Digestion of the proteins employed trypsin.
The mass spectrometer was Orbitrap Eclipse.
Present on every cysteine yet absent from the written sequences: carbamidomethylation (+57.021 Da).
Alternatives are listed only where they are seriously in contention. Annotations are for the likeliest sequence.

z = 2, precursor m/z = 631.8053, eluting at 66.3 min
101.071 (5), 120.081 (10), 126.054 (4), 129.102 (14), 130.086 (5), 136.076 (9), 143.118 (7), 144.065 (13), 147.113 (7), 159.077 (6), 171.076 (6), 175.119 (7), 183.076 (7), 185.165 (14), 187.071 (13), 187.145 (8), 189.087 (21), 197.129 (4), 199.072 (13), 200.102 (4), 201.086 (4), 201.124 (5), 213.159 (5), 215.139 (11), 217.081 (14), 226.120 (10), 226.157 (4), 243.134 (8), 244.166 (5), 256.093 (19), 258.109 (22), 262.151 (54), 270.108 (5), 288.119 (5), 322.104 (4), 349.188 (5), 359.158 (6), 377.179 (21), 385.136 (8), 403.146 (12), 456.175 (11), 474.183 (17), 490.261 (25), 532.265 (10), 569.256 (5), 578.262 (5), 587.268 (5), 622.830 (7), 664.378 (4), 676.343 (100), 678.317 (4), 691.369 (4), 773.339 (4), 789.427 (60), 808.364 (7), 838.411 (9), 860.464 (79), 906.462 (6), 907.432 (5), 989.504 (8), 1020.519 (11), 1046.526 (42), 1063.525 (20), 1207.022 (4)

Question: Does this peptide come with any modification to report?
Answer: No, none.

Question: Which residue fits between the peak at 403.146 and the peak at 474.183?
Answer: A residue mass of 71.037, that of alanine (A), matches the observed gap of 71.037.

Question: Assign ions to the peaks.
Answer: y1 175.119 | y2 262.151 | y3 377.179 | y4 490.261 | y5 676.343 | y6 789.427 | y7 860.464 | y8 989.504 | y9 1046.526 | b2 217.081 | b4 403.146 | b5 474.183 | b6 587.268 | b7 773.339 | b2-H2O 199.072 | b3-H2O 256.093 | b4-H2O 385.136 | b5-H2O 456.175 | b6-H2O 569.256 | a2 189.087 | internal-TG 159.077 | internal-EA-H2O 183.076 | internal-GE 187.071 | internal-EA 201.086 | internal-GEA 258.109 | internal-TGE-H2O 270.108 | internal-TGE 288.119 | internal-TGEA 359.158

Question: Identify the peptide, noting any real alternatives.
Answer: DTGEALWIDSR 0.99

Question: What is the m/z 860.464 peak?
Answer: You are looking at y7 at m/z 860.464, which corresponds to the last 7 residues (ALWIDSR), charge 1+.